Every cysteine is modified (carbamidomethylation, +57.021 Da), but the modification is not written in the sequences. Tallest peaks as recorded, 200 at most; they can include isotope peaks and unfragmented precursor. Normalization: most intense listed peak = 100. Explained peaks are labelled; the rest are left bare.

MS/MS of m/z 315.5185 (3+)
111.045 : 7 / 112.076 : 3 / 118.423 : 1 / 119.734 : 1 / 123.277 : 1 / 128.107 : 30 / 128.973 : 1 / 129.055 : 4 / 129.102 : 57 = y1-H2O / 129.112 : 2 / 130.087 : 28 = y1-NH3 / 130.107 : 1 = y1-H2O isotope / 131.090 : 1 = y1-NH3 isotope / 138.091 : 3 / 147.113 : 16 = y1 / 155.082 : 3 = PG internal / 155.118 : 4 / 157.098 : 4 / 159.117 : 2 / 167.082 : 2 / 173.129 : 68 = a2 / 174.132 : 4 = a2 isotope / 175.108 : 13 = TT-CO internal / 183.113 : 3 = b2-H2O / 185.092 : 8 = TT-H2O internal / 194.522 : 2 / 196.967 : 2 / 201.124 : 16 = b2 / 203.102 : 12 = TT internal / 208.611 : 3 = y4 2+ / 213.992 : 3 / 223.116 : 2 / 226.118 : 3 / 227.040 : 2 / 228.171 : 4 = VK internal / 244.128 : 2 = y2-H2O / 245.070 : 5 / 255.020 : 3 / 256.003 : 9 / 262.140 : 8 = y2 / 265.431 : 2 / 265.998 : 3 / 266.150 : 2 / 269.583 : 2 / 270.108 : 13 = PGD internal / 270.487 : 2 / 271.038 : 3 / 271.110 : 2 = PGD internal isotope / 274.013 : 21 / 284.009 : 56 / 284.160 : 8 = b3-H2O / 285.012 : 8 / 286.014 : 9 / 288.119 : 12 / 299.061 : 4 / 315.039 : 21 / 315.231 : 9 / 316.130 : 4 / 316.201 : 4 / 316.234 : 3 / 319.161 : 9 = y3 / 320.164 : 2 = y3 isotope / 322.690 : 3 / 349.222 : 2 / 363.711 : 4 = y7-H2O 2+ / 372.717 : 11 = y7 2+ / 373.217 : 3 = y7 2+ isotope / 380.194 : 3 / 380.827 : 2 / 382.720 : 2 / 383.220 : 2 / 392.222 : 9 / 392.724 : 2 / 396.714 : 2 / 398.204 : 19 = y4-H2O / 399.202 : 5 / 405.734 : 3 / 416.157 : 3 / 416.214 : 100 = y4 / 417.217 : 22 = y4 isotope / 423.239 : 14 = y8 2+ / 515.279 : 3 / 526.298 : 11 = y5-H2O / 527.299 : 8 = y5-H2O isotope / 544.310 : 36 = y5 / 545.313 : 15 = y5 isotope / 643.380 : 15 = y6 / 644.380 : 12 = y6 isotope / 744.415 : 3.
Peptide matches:
#1 VTTVKPGDK, almost certain, 99%
Molecular formula: C41H73N11O14
Matched intensity: 65%
Cleavages seen: 8 of 8
Stretches of unproven order: none

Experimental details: The origin of the sample is Homo sapiens. Peptide fragmentation: HCD.